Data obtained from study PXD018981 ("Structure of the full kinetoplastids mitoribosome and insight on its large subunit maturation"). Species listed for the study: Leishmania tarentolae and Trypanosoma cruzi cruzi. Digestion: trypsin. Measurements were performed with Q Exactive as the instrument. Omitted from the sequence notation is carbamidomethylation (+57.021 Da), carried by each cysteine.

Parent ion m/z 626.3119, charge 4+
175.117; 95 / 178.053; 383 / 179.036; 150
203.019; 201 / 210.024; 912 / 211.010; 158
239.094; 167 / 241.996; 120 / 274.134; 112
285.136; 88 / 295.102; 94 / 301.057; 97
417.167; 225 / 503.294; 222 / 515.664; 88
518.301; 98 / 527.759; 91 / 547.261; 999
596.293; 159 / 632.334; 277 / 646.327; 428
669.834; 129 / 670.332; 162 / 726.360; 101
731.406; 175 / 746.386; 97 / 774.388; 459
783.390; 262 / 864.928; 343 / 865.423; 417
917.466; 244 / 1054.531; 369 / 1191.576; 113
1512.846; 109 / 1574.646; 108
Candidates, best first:
- RQFDVQYNIFHHDAVETLNR, probability 0.99
Monoisotopic mass: 2501.2200 Da | Matched intensity: 64% | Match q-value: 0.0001
Fragment ions: 547.26 [b4] | 774.39 [b6] | 646.33 [b5] | 865.42 [y14^2 iso1] | 1054.53 [y9] | 864.93 [y14^2] | 632.33 [y5] | 783.39 [y13^2] | 917.47 [y8] | 503.29 [y4] | 731.41 [y6] | 670.33 [y11^2 iso1] | 596.29 [y10^2] | 669.83 [y11^2] | 1191.58 [y10] | 274.13 [b4^2] | 726.36 [y12^2] | 175.12 [y1] | 527.76 [y9^2] | 285.14 [int(FH)]